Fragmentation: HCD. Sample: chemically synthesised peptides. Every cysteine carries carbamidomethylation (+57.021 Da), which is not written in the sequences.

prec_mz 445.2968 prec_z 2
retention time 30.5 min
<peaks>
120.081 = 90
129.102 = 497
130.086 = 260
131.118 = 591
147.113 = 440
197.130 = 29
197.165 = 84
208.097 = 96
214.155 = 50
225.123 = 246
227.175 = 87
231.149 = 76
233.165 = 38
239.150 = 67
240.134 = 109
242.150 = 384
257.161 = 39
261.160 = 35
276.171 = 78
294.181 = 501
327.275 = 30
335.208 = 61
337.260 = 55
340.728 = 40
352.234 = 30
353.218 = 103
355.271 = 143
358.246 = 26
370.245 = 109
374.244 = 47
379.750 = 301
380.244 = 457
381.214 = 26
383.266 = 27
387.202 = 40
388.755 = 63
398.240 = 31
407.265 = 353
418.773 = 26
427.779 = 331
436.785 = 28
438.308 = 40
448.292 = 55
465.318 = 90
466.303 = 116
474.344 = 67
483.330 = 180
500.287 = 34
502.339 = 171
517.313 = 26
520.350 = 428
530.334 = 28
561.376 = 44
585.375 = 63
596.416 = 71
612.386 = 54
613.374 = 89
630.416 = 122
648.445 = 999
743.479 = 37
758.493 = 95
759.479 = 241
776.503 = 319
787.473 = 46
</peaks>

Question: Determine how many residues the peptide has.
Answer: It contains 7 residues.

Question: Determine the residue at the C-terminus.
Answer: The residue is lysine (K).

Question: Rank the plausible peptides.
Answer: LQKLLFK
Match probability: 99%

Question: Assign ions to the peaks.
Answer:
147.113,y1
294.181,y2
407.265,y3
520.350,y4
648.445,y5
776.503,y6
388.755,y6++
242.150,b2
370.245,b3
483.330,b4
596.416,b5
743.479,b6
129.102,y1-H2O
130.086,y1-NH3
276.171,y2-H2O
502.339,y4-H2O
759.479,y6-NH3
380.244,y6-NH3++
225.123,b2-NH3
352.234,b3-H2O
353.218,b3-NH3
465.318,b4-H2O
466.303,b4-NH3
233.165,b4-H2O++
214.155,a2
436.785,p-NH3++
227.175,int LL
257.161,int QK
261.160,int LF
355.271,int KLL
374.244,int LLF
120.081,immonium F

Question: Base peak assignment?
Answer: The peak at m/z 648.445 is the ion y5, which here means the last 5 residues (KLLFK), charge 1+.

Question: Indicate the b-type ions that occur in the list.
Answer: b2, b3, b4, b5 and b6.